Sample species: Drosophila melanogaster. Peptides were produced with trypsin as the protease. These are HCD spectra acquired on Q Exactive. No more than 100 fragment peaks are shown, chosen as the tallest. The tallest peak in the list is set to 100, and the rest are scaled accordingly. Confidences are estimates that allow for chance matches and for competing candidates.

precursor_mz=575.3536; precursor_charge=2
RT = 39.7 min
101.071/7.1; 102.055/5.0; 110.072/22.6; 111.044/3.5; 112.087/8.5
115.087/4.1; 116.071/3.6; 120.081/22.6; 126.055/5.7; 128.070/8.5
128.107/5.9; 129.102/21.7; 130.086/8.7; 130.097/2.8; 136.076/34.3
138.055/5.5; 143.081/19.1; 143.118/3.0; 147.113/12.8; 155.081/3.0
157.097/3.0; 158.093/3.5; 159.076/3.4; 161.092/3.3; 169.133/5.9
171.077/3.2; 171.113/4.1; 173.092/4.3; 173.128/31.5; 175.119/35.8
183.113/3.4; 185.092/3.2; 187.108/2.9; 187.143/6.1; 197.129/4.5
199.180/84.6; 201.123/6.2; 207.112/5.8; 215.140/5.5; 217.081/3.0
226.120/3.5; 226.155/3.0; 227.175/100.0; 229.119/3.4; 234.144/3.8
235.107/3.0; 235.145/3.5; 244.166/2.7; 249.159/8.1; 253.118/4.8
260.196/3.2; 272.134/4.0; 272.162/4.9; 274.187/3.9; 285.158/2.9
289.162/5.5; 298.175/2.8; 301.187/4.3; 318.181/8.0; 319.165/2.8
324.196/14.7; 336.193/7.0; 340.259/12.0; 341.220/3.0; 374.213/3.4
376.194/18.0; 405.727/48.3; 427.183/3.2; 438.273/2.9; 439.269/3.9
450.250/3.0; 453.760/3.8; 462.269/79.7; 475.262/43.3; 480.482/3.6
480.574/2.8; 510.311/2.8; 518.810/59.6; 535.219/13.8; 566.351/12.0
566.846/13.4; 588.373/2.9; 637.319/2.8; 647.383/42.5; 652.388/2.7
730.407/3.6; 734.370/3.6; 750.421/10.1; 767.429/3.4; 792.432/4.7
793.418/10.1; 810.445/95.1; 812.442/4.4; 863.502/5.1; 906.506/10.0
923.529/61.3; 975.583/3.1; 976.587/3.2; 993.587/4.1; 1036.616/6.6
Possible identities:
  ILLRDHRAR | likely, 75%
Labelled peaks: b2 (227.18); y6 (810.45); a2 (199.18); y7++ (462.27); y7 (923.53); y8++ (518.81); y6++ (405.73); y1 (175.12); H immonium (110.07); b3 (340.26); p-H2O++ (566.35); y6-NH3 (793.42); y7-NH3 (906.51); R-NH3 immonium (112.09); y8 (1036.62); y6-H2O (792.43); internal RD (272.13); y1-NH3 (158.09); b8 isotope (976.59); b8 (975.58); y5-NH3 (637.32); y5-NH3++ (319.17)